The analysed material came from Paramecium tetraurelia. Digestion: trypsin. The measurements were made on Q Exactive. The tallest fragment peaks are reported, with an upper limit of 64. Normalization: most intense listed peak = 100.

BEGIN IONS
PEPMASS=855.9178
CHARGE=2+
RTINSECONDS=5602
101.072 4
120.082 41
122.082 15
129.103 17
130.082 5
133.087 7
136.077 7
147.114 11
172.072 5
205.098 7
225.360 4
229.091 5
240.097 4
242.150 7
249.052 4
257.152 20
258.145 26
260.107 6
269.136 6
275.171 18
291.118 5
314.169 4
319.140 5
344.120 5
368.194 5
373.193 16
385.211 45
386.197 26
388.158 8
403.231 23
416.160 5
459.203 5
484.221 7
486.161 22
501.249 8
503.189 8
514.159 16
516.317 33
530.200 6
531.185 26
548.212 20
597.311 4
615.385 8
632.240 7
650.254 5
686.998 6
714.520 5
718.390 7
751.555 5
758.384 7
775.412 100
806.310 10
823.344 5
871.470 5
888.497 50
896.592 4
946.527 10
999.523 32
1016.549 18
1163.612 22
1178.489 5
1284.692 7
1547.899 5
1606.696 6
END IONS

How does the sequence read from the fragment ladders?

Precursor at m/z 855.9178 and 2+, hence neutral mass 1709.821 Da.

y ladder (C-terminus first), start = water + proton (19.018):
y1 147.114: +128.096 = K
y2 275.171: +128.057 = Q
y3 403.231: +128.060 = Q
y4 516.317: +113.086 = L/I
y5 615.385: +99.068 = V
y6 718.390: +103.005 = C
y7 775.412: +57.022 = G
y8 888.497: +113.085 = L/I
y9 1016.549: +128.052 = Q
y10 1163.612: +147.063 = F
Remaining mass between the last y ion and MH+: 547.22 = a gap, left open

Reading from the N-terminal end, the b series starts at a proton (1.007):
b2 205.098: +204.091 = a gap consistent with F + G
b3 319.140: +114.042 = N
b5 548.212: +229.072 = a gap consistent with D + N
b7 823.344: +275.132 = a gap consistent with F + Q, or K + M(+15.99)

That gives [204.091 Da]N[229.072 Da]FQLGCVLQQK; these steps do not settle the rest. L = Leu or Ile.

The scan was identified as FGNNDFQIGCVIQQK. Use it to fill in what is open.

The gap of 204.091 is FG, calculated 204.090.
The gap of 229.072 is ND, calculated 229.070.
Total: 1709.820 Da calculated, 1709.821 Da from the precursor.

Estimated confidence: near certain, 99%
Peak annotations:
y7: 775.41
y8: 888.50
immonium F: 120.08
y4: 516.32
y9-NH3: 999.52
b5-NH3: 531.19
y2-NH3: 258.15
y3-NH3: 386.20
y3: 403.23
y10: 1163.61
b5: 548.21
y9: 1016.55
y2: 275.17
y1-H2O: 129.10
int(IGCV): 373.19
y1: 147.11
b7-NH3: 806.31
y5: 615.39
b2: 205.10
y6: 718.39
int(QI): 242.15
y7-NH3: 758.38
b5-H2O: 530.20
int(GCV): 260.11
b11-NH3: 1178.49
y8-NH3: 871.47
int(GN): 172.07
b7: 823.34
b3: 319.14
int(NN): 229.09
int(NND): 344.12
b4-NH3: 416.16
immonium Q: 101.07